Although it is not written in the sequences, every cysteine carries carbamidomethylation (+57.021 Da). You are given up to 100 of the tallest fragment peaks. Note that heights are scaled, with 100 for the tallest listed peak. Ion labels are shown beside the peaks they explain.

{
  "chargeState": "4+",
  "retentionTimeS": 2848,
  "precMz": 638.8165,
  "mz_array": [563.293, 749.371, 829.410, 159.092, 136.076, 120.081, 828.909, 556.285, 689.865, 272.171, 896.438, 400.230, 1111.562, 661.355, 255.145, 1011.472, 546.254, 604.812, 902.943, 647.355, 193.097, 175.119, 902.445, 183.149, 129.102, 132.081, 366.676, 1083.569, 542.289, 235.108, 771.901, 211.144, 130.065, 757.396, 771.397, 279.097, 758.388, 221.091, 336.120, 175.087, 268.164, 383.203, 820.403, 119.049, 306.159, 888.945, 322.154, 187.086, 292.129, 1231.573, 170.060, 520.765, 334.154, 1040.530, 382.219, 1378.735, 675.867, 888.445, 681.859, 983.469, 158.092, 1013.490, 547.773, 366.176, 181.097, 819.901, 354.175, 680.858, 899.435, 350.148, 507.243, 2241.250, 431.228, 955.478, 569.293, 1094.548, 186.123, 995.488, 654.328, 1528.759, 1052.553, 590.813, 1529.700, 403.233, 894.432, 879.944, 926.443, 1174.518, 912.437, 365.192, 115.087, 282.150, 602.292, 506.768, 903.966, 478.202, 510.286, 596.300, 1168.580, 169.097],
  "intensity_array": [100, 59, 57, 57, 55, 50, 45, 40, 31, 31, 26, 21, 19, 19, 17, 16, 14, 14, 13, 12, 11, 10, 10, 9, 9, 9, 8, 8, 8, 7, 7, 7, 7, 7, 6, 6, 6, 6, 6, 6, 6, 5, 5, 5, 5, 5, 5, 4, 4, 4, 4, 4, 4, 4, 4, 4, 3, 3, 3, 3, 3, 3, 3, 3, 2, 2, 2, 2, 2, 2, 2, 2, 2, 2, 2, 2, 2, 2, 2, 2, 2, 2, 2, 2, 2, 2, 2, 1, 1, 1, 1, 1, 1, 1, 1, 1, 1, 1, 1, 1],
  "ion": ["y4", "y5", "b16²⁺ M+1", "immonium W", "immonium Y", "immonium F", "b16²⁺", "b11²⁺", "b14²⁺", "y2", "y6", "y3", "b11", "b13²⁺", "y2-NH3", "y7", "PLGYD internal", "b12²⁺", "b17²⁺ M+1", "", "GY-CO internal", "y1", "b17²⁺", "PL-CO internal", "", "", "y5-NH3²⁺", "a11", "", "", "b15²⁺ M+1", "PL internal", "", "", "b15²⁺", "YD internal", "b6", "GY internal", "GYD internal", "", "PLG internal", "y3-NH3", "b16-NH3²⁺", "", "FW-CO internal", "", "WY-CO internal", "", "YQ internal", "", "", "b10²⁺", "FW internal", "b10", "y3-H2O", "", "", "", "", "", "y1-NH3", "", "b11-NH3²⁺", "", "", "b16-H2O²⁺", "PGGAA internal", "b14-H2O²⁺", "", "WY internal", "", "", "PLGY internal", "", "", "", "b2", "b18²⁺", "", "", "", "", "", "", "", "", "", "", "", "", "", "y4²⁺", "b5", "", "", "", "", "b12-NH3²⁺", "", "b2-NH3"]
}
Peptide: KGTWERPGGAAPLGYDFWYQPR
Match confidence: almost certain, 99%
Modified residues: none
Chemical formula: C120H166N32O31
Theoretical neutral mass: 2551.2397 Da
Precursor error: -1.1 ppm
Explained intensity: 85%
Taxon: Homo sapiens

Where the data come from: The sample derives from Homo sapiens. Fragmentation was done with HCD.